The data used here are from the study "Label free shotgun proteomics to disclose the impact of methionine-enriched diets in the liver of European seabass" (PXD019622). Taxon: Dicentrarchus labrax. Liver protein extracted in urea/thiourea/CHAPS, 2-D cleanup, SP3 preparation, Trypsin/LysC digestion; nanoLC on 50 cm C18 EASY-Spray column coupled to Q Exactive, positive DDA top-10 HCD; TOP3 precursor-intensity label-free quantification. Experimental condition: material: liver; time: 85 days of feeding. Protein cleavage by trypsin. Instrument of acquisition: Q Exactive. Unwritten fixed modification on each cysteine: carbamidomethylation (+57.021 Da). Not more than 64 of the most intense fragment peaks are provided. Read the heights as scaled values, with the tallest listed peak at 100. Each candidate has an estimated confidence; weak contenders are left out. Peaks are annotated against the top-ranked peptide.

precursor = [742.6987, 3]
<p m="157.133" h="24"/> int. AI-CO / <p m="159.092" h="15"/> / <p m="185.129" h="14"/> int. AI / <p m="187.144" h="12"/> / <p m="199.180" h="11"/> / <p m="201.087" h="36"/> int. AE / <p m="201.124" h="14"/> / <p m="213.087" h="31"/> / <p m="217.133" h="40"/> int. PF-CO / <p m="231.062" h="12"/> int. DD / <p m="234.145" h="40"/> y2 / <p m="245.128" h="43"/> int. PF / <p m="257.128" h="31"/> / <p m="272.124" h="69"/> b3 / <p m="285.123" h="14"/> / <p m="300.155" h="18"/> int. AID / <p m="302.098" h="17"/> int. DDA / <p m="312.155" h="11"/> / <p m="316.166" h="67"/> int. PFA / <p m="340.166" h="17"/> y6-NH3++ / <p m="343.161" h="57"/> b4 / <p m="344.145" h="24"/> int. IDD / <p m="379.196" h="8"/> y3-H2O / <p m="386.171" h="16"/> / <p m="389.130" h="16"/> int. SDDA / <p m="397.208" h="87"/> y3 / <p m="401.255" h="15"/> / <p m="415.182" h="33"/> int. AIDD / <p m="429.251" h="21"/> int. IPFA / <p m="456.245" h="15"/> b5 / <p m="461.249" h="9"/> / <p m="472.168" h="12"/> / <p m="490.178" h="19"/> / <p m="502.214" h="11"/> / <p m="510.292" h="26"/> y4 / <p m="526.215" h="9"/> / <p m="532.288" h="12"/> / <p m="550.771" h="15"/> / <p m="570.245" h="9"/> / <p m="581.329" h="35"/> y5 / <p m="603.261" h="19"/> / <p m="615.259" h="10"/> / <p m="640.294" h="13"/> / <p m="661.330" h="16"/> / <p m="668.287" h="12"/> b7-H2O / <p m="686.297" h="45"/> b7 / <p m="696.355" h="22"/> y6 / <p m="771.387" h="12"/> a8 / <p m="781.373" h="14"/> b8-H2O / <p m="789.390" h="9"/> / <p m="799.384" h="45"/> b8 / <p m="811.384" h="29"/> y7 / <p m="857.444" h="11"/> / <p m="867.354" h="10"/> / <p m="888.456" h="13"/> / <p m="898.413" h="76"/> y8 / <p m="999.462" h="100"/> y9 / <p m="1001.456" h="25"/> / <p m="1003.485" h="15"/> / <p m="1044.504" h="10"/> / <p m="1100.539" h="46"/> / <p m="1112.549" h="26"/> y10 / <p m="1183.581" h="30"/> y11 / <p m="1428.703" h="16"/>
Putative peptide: AAEAIDDIPFAITSDDAIYSK, probability 0.99
Precursor error: +0.1 ppm
Share of listed intensity explained: 70%
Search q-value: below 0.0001
Observed mass: 2225.074 Da
Stretches of unproven order: A1-E3, P9-F10, S20-K21